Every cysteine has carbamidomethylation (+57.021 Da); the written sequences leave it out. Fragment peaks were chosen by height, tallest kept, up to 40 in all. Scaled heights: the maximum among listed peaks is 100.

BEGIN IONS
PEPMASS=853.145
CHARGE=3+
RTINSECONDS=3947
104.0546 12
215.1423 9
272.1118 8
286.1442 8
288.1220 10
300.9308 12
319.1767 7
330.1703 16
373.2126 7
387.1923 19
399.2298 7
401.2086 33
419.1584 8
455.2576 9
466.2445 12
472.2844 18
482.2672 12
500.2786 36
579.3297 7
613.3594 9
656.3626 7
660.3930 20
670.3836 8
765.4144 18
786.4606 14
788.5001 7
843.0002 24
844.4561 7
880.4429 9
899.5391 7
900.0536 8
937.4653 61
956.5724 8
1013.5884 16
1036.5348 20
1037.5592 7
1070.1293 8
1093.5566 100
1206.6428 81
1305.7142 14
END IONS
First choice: ASMELNNIINADGSLLLKPFQLR, very likely
PTMs: none
Calculated monoisotopic mass: 2556.3734 Da
Bonds covered: 8 of 22
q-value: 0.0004
Neutral mass: 2556.413 Da
Stretches of unproven order: A1-E4, N10-L17, P19-R23
Interpreted peaks: {"104.0546": "imm M", "272.1118": "b3-H2O", "419.1584": "b4", "660.3930": "y5", "786.4606": "y14²⁺", "788.5001": "y6", "843.0002": "y15²⁺", "899.5391": "y16²⁺", "956.5724": "y17²⁺", "1013.5884": "y18²⁺", "1070.1293": "y19²⁺"}
Apparently also in the isolation window: LTDAVLGVGDWLFSGR, 2+, precursor 853.46. Ions: b2 215.1423, y3 319.1767, b3 330.1703, b4 401.2086, y4 466.2445, b5 500.2786, y5 579.3297, b6 613.3594, b7 670.3836, y6 765.4144, y7 880.4429, y8 937.4653, y9 1036.5348, y10 1093.5566, y11 1206.6428, y12 1305.7142

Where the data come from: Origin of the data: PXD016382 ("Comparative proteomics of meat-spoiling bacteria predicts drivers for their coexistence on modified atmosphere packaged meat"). Recorded for this sample: material: bacterial cells; medium: meat simulation medium; time: exponential growth phase. Peptides were produced with trypsin as the protease. The instrument in this experiment was Q Exactive HF-X; ions were fragmented by HCD.